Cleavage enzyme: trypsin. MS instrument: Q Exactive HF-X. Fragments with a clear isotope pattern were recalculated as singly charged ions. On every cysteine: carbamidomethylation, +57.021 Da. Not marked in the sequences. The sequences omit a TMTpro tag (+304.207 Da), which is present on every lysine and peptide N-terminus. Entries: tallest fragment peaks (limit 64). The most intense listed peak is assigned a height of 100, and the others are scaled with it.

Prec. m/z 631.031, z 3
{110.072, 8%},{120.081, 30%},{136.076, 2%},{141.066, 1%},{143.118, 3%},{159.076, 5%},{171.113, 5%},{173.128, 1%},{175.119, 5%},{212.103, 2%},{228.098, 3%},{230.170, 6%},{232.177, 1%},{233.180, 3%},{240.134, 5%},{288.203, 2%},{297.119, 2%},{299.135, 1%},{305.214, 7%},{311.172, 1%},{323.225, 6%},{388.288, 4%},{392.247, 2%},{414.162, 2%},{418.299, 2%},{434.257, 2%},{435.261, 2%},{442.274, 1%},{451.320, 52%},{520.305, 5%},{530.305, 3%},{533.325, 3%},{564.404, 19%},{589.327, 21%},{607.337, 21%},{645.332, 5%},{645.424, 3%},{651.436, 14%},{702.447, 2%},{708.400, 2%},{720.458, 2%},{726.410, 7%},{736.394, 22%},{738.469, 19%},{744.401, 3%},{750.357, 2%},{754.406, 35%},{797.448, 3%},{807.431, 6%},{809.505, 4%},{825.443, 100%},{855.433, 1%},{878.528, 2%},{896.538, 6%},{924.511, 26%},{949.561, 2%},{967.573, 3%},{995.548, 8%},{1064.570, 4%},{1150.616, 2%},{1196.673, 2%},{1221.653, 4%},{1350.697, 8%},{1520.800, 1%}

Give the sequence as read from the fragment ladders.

A precursor at m/z 631.031 with charge 3+ means a neutral mass of 1890.071 Da.

y series from the C-terminal end, starting value H2O + H+ (19.018):
y1 451.320: +432.302 = K(+304.21)
y2 564.404: +113.084 = L/I
y3 651.436: +87.032 = S
y4 738.469: +87.033 = S
y5 809.505: +71.036 = A
y6 896.538: +87.033 = S
y7 967.573: +71.035 = A
Interval from the last y ion to the full peptide (MH+): 923.51 = a stretch that the mass alone does not identify

b fragments, read from the N-terminus, starting with one proton (1.007):
b1 392.247: +391.240 = S with the terminal +304.21
b2 520.305: +128.058 = Q
b3 607.337: +87.032 = S
b4 754.406: +147.069 = F
b5 825.443: +71.037 = A
b6 924.511: +99.068 = V
b7 995.548: +71.037 = A

Result: SQSFAVASASSIK, 1890.071 Da (calculated). The masses do not tell L from I, so that choice is not read from the ladders.

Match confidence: 99%
Peak labels:
imm F 120.081
internal AS-H2O 141.066
internal AV-CO 143.118
internal AS 159.076
internal AV 171.113
whole tag 305.214
b1 392.247
y1 451.320
b2 520.305
y2 564.404
b3-H2O 589.327
b3 607.337
y3 651.436
y4-H2O 720.458
a4 726.410
b4-H2O 736.394
y4 738.469
b4 754.406
a5 797.448
b5-H2O 807.431
y5 809.505
b5 825.443
y6-H2O 878.528
y6 896.538
b6 924.511
y7-H2O 949.561
y7 967.573
b7 995.548
b8-H2O 1064.570